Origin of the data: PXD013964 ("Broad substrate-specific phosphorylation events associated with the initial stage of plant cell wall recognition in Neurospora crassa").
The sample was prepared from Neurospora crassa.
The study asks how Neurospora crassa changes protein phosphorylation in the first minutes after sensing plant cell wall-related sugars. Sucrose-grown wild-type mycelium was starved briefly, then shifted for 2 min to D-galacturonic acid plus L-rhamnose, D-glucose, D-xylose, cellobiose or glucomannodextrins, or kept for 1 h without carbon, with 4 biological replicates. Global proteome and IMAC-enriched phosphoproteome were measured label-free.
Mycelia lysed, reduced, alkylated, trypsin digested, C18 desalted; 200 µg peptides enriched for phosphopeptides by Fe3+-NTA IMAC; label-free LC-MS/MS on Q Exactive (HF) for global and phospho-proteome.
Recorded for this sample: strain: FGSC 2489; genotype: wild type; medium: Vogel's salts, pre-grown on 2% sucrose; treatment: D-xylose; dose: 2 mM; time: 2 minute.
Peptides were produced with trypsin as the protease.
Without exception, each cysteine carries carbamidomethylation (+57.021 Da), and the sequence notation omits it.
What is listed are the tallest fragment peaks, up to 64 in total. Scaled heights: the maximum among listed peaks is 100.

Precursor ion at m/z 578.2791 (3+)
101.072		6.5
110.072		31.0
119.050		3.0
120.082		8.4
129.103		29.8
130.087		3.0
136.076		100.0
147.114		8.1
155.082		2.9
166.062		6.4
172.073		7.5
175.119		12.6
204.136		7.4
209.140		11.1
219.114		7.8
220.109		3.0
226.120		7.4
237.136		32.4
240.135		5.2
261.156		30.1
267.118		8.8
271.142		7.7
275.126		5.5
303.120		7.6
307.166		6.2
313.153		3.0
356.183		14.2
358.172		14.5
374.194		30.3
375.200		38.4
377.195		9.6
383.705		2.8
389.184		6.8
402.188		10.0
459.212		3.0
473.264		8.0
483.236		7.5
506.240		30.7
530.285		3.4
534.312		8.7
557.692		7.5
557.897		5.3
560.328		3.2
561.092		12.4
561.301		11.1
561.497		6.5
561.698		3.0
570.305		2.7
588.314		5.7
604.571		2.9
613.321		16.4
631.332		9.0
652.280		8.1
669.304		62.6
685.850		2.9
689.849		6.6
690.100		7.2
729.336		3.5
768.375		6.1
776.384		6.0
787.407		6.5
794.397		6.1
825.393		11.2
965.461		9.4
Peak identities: [(147.114, "y1"), (204.136, "y2"), (261.156, "y3"), (375.200, "y4"), (506.240, "y5"), (669.304, "y6"), (768.375, "y7"), (825.393, "y8"), (237.136, "b2"), (374.194, "b3"), (473.264, "b4"), (530.285, "b5"), (631.332, "b6"), (794.397, "b7"), (965.461, "b9"), (483.236, "b9^2"), (129.103, "y1-H2O"), (130.087, "y1-NH3"), (358.172, "y4-NH3"), (652.280, "y6-NH3"), (356.183, "b3-H2O"), (613.321, "b6-H2O"), (307.166, "b6-H2O^2"), (776.384, "b7-H2O"), (209.140, "a2"), (172.073, "internal NG"), (271.142, "internal NGV"), (275.126, "internal HH"), (110.072, "imm H"), (136.076, "imm Y")]
What it could be:
#1 VHHVGTYNGVYMNGGK | 99%
Mods: none
Formula: C76H113N23O22S
Calculated monoisotopic mass: 1731.8151 Da
Precursor error: +0.2 ppm
Bond coverage: 14 of 15
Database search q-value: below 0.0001
Taxon: Neurospora crassa
Measured neutral mass: 1731.815 Da
Order not shown by the fragments: V1-H2